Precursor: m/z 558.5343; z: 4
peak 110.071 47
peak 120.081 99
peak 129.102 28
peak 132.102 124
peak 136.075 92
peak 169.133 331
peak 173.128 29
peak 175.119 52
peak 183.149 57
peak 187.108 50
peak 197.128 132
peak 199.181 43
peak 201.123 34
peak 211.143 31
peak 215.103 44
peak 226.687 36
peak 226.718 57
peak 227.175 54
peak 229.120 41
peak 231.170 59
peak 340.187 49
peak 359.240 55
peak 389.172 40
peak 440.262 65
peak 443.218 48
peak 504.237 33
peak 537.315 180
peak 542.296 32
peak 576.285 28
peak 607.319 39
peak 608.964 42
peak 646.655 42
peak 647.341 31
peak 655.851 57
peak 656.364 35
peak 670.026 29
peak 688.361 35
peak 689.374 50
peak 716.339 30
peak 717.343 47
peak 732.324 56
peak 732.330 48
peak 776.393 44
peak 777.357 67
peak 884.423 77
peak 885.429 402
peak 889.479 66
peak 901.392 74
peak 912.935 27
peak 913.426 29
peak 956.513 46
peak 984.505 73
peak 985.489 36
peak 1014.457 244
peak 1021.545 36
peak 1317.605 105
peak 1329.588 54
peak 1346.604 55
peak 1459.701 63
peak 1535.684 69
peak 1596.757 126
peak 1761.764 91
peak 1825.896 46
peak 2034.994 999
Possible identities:
  PVPLEVHIQGFPGQHYC[+57.0215]PR | 98%
Elemental formula: C102H151N29O26S | Error: -1.1 ppm | Matched intensity: 50% | Backbone bonds with an ion: 9 of 18 | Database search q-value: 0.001 | From protein: Activating signal cointegrator 1 complex subunit 3 (ASCC3, Q8N3C0) | Protein positions: 1519-1537 | Species: Homo sapiens | Measured neutral mass: 2230.108 Da | Order taken from the database: P1-V2, E5-V6, Q9-F11, P12-Q14, H15-P18
Ion assignments:
175.119,y1
732.324,y5
1014.457,y8
1346.604,y11
1459.701,y12
1596.757,y13
912.935,y15++
608.964,y15+++
646.655,y16+++
2034.994,y17
197.128,b2
1329.588,y11-NH3
169.133,a2
183.149,internal PL-CO
201.123,internal EV-CO
211.143,internal PL
229.120,internal EV
340.187,internal PLE
110.071,Imm-H
120.081,Imm-F
136.075,Imm-Y

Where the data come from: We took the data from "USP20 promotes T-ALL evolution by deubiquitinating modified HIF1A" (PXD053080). Derived from Homo sapiens. The digest was prepared with trypsin. Data were collected on Orbitrap Exploris 480. These are deconvoluted peaks, so an ion of higher charge, the precursor included, can appear at its 1+ m/z.